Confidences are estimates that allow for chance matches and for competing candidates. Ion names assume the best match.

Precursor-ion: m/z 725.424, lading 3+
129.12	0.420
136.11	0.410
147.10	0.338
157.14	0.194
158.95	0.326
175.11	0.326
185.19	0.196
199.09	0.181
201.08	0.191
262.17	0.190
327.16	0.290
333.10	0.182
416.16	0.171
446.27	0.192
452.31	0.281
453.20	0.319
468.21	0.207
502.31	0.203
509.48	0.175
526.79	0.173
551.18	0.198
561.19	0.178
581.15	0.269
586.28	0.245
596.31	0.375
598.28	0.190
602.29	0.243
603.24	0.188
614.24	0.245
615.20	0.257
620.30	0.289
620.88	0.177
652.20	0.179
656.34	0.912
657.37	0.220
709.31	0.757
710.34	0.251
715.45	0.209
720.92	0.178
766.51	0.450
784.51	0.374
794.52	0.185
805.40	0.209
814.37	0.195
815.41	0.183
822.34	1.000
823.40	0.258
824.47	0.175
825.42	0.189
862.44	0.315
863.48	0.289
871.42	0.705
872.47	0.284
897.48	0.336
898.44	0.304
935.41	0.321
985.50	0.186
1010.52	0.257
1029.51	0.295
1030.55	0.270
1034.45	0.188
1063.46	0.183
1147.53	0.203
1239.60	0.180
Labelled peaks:
y1-H2O: 129.12
y1: 147.10
a2: 175.11
y2: 262.17
y3: 333.10
y4: 446.27
b4: 453.20
b8++: 468.21
b5: 581.15
y11++: 620.30
y6: 656.34
y6 isotope: 657.37
b6: 709.31
b6 isotope: 710.34
y7: 784.51
b7-NH3: 805.40
b7: 822.34
b7 isotope: 823.40
y8: 897.48
b8: 935.41
y9: 1010.52
b9: 1063.46
b10-NH3: 1147.53
y11: 1239.60
Possible peptides:
  N[+0.9840]SIHQQIIQTLIKPILADK (prob. 80%)
  NSIHQ[+0.9840]QIIQTLIKPILADK (prob. 15%)
The fragments leave the site open.
Protein's organism: Trichodesmium erythraeum | Observed mass: 2173.250 Da

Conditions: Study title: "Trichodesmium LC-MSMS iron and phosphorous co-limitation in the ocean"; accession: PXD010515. Material from Trichodesmium erythraeum IMS101 was analysed. Sample conditions: strain: IMS101. The digesting enzyme was trypsin. Recorded on Orbitrap Fusion. MS2 resolution: low (0.5 m/z tolerance).